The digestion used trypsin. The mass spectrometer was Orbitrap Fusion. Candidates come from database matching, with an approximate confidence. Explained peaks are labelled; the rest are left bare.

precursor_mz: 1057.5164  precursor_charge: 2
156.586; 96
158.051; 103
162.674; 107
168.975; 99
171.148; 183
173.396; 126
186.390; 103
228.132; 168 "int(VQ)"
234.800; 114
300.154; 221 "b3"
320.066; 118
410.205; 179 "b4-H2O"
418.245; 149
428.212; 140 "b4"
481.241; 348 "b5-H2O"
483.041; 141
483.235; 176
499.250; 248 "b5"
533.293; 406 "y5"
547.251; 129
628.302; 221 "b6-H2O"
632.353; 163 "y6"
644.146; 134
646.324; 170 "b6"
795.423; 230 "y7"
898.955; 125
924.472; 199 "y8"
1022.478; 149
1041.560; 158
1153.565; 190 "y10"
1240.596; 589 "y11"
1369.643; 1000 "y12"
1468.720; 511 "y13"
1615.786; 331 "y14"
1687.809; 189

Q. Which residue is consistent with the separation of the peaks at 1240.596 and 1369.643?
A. Subtraction gives 129.047, which matches the residue mass of glutamate (E) (129.043).

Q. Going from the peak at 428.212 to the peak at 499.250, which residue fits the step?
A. The gap is 71.038, which matches alanine (A), residue mass 71.037.

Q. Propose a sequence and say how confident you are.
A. EAVQAFVESTQEYVTGEVK (secure)

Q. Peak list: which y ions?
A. y5, y6, y7, y8, y10, y11, y12, y13 and y14.

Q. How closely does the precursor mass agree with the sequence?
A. m/z (calc) = 1057.5180; error = -1.6 ppm.

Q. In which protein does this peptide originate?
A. Argininosuccinate synthase (argG, A0A3E2VKC2, Enterocloster citroniae), residues 326 to 344; it is shared, with other genes numbering 1.

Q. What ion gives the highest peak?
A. The ion y12 accounts for m/z 1369.643: the last 12 residues (ESTQEYVTGEVK), charge 1+.